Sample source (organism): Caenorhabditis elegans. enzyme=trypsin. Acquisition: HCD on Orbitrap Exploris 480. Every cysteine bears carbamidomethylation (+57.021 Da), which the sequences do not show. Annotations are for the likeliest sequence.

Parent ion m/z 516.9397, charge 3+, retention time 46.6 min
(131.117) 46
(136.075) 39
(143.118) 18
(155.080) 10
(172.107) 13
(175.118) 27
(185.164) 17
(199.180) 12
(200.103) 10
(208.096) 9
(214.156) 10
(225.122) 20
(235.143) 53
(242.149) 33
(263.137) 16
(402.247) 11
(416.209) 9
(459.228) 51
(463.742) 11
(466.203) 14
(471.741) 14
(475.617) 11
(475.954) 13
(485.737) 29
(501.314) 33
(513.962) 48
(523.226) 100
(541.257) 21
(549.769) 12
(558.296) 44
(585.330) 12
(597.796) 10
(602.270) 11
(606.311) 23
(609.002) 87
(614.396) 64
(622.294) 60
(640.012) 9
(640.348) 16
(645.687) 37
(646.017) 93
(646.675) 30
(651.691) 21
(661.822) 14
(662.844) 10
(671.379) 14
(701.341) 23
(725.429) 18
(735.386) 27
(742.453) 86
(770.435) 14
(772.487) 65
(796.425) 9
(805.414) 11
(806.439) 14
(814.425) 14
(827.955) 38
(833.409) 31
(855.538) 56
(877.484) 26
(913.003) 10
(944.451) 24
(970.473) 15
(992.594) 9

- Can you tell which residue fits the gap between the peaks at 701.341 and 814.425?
  With a residue mass of 113.084, leucine or isoleucine (L/I) matches the gap of 113.084.

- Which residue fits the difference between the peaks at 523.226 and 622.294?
  Subtraction gives 99.068, which matches the residue mass of valine (V) (99.068).

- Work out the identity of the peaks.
  y1 +R	175.118
y4 +GM[+15.9949]S	466.203
y5 +G	523.226
y6 +V	622.294
b4	416.209
b6 +AD	602.270
b7 +V	701.341
b8 +L	814.425
y5-64	459.228
y7-64	671.379
y11-18^2	558.296

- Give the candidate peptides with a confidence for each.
  SSQIADVLLVGGM[+15.9949]SR
Match probability: 0.99

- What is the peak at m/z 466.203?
  Peak at m/z 466.203, assigned y4: the last 4 residues (GMSR), charge 1+.

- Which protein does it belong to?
  Heat shock protein hsp-6 (hsp-6, P11141), residues 356 to 370.

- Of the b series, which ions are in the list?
  b4, b6, b7 and b8.